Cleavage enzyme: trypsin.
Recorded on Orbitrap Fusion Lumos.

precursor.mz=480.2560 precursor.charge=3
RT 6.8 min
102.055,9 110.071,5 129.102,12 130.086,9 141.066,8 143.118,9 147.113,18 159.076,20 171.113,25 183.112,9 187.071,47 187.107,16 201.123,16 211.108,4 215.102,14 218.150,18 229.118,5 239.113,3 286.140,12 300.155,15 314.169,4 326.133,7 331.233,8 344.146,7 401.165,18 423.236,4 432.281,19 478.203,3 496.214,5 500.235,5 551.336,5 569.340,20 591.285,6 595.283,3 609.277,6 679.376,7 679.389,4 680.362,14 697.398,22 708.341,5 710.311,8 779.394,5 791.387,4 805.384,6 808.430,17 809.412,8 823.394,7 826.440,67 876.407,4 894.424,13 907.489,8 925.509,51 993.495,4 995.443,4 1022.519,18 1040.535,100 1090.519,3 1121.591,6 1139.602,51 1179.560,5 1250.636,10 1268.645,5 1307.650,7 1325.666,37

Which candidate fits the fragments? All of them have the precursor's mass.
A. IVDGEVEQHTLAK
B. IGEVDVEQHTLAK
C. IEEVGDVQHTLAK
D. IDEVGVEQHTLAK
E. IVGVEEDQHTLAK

The answer is IGEVDVEQHTLAK, option B. Compare the matched b and y ions: 9 for A, 14 for B, 7 for C, 10 for D and 7 for E.

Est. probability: 0.99
Explained peaks: 102.06: immonium E; 110.07: immonium H; 129.10: y1-H2O; 130.09: y1-NH3; 143.12: a2; 147.11: y1; 159.08: internal GE-CO; 171.11: b2; 187.07: internal GE; 187.11: internal VD-CO; 201.12: y2-NH3; 211.11: internal EV-H2O; 215.10: internal VD; 218.15: y2; 229.12: internal EV; 239.11: internal HT; 286.14: internal GEV; 300.16: b3; 314.17: internal VDV; 326.13: internal EVD-H2O; 331.23: y3; 344.15: internal EVD; 401.17: internal GEVD; 423.24: internal HTLA; 432.28: y4; 496.21: internal EQHT; 569.34: y5; 679.39: y6-H2O; 697.40: y6; 808.43: y7-H2O; 809.41: y7-NH3; 826.44: y7; 925.51: y8; 1022.52: y9-H2O; 1040.54: y9; 1090.52: b10-H2O; 1121.59: y10-H2O; 1139.60: y10; 1250.64: y11-H2O; 1268.65: y11; 1307.65: y12-H2O; 1325.67: y12